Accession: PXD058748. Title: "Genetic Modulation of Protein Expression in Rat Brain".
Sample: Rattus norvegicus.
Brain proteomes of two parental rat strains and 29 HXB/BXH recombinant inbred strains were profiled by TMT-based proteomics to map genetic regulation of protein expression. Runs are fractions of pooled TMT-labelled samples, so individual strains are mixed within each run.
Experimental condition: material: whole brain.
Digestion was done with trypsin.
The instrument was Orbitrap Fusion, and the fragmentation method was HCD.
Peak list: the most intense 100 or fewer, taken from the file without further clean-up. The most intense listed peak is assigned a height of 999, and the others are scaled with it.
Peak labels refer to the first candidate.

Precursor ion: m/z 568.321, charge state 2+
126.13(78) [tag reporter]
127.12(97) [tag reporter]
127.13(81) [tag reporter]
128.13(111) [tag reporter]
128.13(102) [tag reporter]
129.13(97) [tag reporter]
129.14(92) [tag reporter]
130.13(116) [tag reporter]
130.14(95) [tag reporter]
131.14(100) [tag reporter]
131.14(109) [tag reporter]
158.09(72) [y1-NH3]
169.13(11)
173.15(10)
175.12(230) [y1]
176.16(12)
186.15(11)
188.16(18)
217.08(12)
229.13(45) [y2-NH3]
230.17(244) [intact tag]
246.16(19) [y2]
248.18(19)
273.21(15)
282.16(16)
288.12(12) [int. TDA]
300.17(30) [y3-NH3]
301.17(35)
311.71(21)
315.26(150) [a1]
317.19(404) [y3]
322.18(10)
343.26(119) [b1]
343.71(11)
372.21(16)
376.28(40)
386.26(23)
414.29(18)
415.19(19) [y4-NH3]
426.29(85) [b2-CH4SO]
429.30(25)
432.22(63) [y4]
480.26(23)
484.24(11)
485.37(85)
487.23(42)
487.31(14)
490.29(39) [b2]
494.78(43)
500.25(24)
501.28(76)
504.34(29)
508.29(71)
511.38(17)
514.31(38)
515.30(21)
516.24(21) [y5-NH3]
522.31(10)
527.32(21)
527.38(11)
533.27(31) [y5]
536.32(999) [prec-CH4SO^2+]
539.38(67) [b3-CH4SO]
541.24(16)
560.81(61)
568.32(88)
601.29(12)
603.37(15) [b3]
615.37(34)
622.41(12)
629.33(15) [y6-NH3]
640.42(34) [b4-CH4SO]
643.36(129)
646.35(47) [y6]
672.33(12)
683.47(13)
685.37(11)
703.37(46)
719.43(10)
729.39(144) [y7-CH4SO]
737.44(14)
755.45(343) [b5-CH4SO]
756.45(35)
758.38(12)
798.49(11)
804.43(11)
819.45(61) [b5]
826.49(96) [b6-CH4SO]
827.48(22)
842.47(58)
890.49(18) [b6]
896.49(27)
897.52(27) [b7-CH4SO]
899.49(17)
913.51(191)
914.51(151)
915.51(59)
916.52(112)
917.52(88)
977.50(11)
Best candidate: (tmt)-LM(ox)ITDAAR
Assignment confidence: 0.99
Modifications: a TMT 6/10/11-plex tag on the N-terminus and oxidation on M2
Formula: C45[13C]4H87N12[15N]O15S
Calculated monoisotopic mass: 1134.6270 Da
Bonds covered: 7 of 7
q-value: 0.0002
Source protein: Microtubule-associated protein 1B (Map1b, P15205)
Protein's organism: Rattus norvegicus
Measured neutral mass: 1134.627 Da